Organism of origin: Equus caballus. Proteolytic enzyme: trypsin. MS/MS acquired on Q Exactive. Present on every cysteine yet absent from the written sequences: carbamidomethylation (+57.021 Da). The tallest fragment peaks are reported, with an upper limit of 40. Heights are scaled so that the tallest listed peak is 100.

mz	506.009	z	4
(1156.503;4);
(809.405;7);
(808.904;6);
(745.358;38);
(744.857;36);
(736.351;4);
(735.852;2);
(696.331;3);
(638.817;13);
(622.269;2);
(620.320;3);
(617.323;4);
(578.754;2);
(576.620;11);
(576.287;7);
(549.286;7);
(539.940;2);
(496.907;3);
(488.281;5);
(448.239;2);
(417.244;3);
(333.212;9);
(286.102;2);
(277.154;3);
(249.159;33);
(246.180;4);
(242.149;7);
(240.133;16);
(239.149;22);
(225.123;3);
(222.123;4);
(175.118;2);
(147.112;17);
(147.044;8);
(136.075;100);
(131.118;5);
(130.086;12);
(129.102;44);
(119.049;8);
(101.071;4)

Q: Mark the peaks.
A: y_1 +K 147.112, y_2 +V 246.180, y_3 +S 333.212, y_4 +D 448.239, y_5 +T 549.286, y_11^2+ 638.817, y_12^2+ +D 696.331, y_13^2+ +P 744.857, y_13^3+ 496.907, y_14^2+ +K 808.904, b_2 +YI 277.154, y_1-H2O 129.102, y_1-NH3 130.086, y_13-H2O^2+ 735.852, a_2 249.159, internal IQ 242.149, Imm-Q 101.071, Imm-Y 136.075, y_13-H2O^2+ isotope 736.351, y_13^2+ isotope 745.358, y_14^2+ isotope 809.405

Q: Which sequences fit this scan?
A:
#1 YIQKPDNRPCSITDSVK (confident, 99%)

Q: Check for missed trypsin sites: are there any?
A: None were missed.